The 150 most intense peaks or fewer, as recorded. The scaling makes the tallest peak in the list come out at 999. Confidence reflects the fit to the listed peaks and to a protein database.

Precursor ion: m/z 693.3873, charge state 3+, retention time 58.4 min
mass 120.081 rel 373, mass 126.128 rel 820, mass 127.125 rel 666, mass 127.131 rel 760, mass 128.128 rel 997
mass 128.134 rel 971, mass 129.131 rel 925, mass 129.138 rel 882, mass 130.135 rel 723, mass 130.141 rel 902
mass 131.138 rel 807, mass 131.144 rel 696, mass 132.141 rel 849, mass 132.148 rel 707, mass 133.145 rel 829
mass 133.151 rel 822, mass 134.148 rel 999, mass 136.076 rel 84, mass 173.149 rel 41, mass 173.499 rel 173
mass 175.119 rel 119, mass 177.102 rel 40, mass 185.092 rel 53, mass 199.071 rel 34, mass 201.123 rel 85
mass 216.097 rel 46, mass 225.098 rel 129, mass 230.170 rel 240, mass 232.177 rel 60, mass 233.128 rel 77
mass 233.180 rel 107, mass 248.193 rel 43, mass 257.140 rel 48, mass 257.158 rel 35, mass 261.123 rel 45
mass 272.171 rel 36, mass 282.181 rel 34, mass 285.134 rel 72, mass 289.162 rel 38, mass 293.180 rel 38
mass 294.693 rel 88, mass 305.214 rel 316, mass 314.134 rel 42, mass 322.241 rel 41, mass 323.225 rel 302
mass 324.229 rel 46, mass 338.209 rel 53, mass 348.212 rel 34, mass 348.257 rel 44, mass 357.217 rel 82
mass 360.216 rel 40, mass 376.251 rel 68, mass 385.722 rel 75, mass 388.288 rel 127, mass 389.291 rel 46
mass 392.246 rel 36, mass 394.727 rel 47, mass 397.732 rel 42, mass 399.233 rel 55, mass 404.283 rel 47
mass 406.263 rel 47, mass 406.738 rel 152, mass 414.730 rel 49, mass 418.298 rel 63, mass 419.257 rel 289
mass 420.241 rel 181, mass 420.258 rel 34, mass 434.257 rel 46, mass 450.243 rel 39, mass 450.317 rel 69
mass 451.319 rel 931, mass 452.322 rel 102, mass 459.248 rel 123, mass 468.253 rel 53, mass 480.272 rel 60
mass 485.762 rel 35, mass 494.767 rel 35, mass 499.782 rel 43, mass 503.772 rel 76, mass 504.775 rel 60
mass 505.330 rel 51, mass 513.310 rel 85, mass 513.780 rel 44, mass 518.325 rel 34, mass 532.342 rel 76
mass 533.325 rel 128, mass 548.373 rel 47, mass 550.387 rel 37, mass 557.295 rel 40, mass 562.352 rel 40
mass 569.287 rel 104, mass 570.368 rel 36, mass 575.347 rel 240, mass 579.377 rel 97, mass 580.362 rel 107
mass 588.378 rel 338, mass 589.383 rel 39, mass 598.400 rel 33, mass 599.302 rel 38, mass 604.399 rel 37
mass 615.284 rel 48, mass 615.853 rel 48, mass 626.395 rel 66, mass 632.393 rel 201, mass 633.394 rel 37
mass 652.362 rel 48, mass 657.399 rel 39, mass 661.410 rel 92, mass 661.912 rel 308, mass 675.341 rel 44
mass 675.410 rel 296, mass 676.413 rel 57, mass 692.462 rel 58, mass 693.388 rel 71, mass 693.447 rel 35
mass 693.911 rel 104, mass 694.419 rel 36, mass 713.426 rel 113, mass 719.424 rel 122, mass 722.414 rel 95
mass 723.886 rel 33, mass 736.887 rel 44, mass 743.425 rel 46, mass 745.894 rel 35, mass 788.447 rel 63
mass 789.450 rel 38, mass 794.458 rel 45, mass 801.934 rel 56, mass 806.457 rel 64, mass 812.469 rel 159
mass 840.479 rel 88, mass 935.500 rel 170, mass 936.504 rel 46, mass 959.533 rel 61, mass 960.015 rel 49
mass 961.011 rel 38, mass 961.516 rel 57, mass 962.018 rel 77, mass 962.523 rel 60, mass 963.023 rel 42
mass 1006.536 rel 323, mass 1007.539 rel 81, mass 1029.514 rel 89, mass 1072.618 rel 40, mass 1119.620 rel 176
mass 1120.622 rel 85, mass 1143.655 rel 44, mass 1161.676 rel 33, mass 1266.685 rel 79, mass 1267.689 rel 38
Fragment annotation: y_1 (451.319), y_2 (588.378), y_2^2 (294.693), y_3 (675.410), y_3^2 (338.209), y_4 (812.469), y_4^2 (406.738), y_5 (959.533), y_5^2 (480.272), y_6 (1072.618), y_7 (1143.655), y_10^2 (723.886), b_1 (420.241), b_2 (533.325), b_3 (632.393), b_4 (719.424), b_5 (806.457), b_6 (935.500), b_7 (1006.536), b_8 (1119.620), b_9 (1266.685), b_11^2 (745.894), y_2-H2O (570.368), y_3-H2O (657.399), y_4-H2O (794.458), y_4-H2O^2 (397.732), b_5-H2O (788.447), b_11-H2O^2 (736.887), a_1 (392.246), a_2 (505.330), a_3 (604.399), prec^3 (693.388), internal HS (225.098), internal FH-CO (257.140), internal FH (285.134), F immonium (120.081), whole tag (305.214), reporter (126.128), reporter (127.125), reporter (127.131), reporter (128.128), reporter (128.134), reporter (129.131), reporter (129.138), reporter (130.135), reporter (130.141), reporter (131.138), reporter (131.144), reporter (132.141), reporter (132.148), reporter (133.145), reporter (133.151), reporter (134.148), y_1 iso1 (452.322), y_2 iso1 (589.383), b_3 iso1 (633.394), y_3 iso1 (676.413), b_5-H2O iso1 (789.450), b_6 iso1 (936.504), b_7 iso1 (1007.539), b_8 iso1 (1120.622), b_9 iso1 (1267.689)
Candidate: [TMTpro]-DLVSSEALFHSHK[TMTpro]
Conf.: confident
Competing matches: -
Share of listed intensity explained: 75% | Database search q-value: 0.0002 | Precursor neutral mass: 2077.140 Da

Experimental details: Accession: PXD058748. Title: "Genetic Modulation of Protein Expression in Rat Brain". Organism(s): Rattus norvegicus. Conditions of this sample: material: whole brain. Proteins were proteolysed with trypsin. Fragmentation was carried out by HCD, with Orbitrap Fusion as the instrument.